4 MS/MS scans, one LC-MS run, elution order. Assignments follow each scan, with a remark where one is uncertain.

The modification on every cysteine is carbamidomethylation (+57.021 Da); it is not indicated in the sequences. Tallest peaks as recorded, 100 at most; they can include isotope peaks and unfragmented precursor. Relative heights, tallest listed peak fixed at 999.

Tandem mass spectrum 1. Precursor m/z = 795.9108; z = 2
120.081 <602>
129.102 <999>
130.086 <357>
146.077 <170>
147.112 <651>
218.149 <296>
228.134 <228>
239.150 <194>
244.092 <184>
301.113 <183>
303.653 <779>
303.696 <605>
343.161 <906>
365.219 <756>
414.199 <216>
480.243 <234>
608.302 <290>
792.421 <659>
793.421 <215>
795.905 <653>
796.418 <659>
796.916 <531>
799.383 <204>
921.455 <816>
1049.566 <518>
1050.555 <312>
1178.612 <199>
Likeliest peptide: LNDAQKEALQDFAK
Posterior probability: 0.99
Could also be: n/a
Calculated mass: 1589.8049 Da
Precursor error: +1.3 ppm
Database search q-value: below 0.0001
Species: Streptococcus mutans
Order not shown by the fragments: L1-N2, A8-L9
What each peak is:
| m/z | ion |
|---|---|
| 129.102 | y1-H2O+ |
| 343.161 | b3+ |
| 921.455 | y8+ |
| 365.219 | y3+ |
| 792.421 | y7+ |
| 795.905 | prec++ |
| 147.112 | y1+ |
| 120.081 | imm. F |
| 1049.566 | y9+ |
| 130.086 | y1-NH3+ |
| 218.149 | y2+ |
| 608.302 | y5+ |
| 480.243 | y4+ |
| 228.134 | b2+ |
| 414.199 | b4+ |
| 793.421 | y7+ isotope |
| 799.383 | b7+ |
| 244.092 | int(QD) |
| 301.113 | int(NDA) |

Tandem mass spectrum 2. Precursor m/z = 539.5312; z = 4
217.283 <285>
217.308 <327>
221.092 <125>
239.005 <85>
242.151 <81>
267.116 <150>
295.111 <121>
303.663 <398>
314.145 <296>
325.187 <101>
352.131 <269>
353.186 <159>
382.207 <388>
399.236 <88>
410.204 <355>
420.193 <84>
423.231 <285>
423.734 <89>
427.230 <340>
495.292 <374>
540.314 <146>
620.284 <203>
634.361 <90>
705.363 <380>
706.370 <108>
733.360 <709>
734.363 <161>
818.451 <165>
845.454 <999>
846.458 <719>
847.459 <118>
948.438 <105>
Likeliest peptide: SDRFGGLLMYGIPNMKLDK
Posterior probability: 0.60
Could also be: something unlisted (confidence 0.40)
What each peak is:
| m/z | ion |
|---|---|
| 845.454 | y7+ |
| 846.458 | y7+ isotope |
| 733.360 | b7+ |
| 382.207 | int(GIPN) |
| 705.363 | a7+ |
| 423.231 | y7++ |
| 352.131 | int(MYG) |
| 620.284 | b6+ |
| 734.363 | b7+ isotope |
| 847.459 | y7+ 2nd isotope |
| 706.370 | a7+ isotope |
| 325.187 | int(IPN) |
| 634.361 | y5+ |
| 423.734 | y7++ isotope |

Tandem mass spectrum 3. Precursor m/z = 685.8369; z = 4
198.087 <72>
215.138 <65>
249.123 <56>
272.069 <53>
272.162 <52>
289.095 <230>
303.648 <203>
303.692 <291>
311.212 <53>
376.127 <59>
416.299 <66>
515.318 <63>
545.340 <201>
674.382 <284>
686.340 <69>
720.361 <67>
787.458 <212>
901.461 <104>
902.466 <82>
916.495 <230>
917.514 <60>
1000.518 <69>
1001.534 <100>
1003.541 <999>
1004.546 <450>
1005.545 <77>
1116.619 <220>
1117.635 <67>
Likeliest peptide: CQSDWEKLTFNNTISELEEIKR
Posterior probability: 0.90
Could also be: n/a
Calculated mass: 2739.3174 Da
Precursor error: +0.4 ppm
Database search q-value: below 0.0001
Species: Streptococcus mutans
Order not shown by the fragments: C1-Q2, D4-T13, I20-R22
What each peak is:
| m/z | ion |
|---|---|
| 1003.541 | y8+ |
| 1004.546 | y8+ isotope |
| 674.382 | y5+ |
| 289.095 | b2+ |
| 916.495 | y7+ |
| 1116.619 | y9+ |
| 787.458 | y6+ |
| 545.340 | y4+ |
| 1005.545 | y8+ 2nd isotope |
| 416.299 | y3+ |
| 215.138 | int(LT) |
| 376.127 | b3+ |
| 249.123 | int(TF) |
| 272.069 | b2-NH3+ |

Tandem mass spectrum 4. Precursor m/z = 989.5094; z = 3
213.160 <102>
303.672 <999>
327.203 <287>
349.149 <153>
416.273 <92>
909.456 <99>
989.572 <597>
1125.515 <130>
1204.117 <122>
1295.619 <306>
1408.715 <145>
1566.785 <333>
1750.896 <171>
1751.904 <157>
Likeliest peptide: IVNAYGPTEATVALSALAVTDKMLETCK
Posterior probability: 0.90
Could also be: n/a
Calculated mass: 2965.5140 Da
Precursor error: -2.6 ppm
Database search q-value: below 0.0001
Species: Streptococcus mutans
Order not shown by the fragments: I1-V2, A4-V12, A13-L14, S15-A16, A18-V19, T20-D21, K22-K28
What each peak is:
| m/z | ion |
|---|---|
| 1566.785 | y14+ |
| 1295.619 | y11+ |
| 327.203 | b3+ |
| 1750.896 | y16+ |
| 1751.904 | y16+ isotope |
| 349.149 | int(NAY) |
| 1408.715 | y12+ |
| 1125.515 | y9+ |
| 213.160 | b2+ |
| 909.456 | y7+ |

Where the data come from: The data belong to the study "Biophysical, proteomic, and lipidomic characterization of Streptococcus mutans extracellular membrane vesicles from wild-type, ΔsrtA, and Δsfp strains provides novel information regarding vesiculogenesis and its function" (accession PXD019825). The sample originates from Streptococcus mutans serotype C. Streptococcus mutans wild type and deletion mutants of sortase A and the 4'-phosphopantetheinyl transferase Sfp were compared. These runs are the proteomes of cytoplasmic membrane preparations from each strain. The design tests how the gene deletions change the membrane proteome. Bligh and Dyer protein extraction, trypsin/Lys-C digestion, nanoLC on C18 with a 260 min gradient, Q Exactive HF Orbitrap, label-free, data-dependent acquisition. The sample: material: cytoplasmic membrane; medium: Terleckyj defined medium; genotype: wild type. The digest was prepared with trypsin. Spectra from Q Exactive HF.